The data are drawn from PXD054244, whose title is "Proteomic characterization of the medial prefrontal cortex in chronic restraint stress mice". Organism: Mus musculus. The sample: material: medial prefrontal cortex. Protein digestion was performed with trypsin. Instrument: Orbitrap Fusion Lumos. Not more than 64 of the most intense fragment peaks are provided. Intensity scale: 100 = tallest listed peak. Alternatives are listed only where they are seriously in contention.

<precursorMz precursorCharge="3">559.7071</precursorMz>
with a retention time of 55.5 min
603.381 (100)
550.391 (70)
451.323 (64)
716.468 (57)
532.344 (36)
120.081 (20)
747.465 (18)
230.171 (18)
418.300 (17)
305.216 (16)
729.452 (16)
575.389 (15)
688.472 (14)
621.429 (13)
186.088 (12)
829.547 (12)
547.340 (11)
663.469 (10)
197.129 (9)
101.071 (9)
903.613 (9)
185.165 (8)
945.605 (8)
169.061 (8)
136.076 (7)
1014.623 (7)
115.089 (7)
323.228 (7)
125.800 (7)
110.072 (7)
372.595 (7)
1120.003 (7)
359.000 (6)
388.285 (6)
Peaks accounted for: 101.07 is imm(Q), 186.09 is int. NA, 305.22 is whole tag, 418.30 is b1, 451.32 is y1, 532.34 is b2, 550.39 is y2, 575.39 is a3, 603.38 is b3, 663.47 is y3, 688.47 is a4, 716.47 is b4, 829.55 is b5, 1014.62 is b7
Peptide call: [TMTpro]-LNAILGQIVK[TMTpro]
Match confidence: 0.99
Formula: C65[13C]14H139N15[15N]4O19
Error: +8.9 ppm
Matched intensity: 69%
Taxon: Mus musculus